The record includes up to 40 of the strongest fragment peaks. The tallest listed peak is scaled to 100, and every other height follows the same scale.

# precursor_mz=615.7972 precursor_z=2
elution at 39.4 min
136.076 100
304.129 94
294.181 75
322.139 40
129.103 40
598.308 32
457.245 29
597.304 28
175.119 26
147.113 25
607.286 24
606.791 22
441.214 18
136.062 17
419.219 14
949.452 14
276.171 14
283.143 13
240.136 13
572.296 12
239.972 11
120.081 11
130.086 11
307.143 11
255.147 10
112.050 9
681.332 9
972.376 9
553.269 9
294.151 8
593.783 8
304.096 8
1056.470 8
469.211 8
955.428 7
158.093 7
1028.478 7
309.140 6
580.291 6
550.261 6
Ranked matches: {"YTERQGGYTR": "99%"}
Mods: none | Mass error: +0.8 ppm | Intensity explained: 50% | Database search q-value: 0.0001 | Protein match: Large ribosomal subunit protein bL17 (rplQ, Q99S46) | Location: 93-102 | Order taken from the database: Y1-E3, G6-Y8
Marked peaks:
imm Y	136.076
y1-NH3	158.093
y1	175.119
y2	276.171
GYT-H2O internal	304.129
GYT internal	322.139
y7^2	419.219
b8-H2O^2	469.211
b4	550.261
y5	553.269
prec-H2O^2	606.791
prec-NH3^2	607.286
y6	681.332
y8-NH3	949.452
b8	955.428
a9	1028.478
b9	1056.470

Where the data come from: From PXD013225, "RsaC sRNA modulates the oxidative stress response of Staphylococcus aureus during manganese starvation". Taxonomy: Staphylococcus aureus. Recorded for this sample: material: cytoplasmic proteins; method: label-free nanoLC-MS/MS. Proteolysis was carried out with trypsin.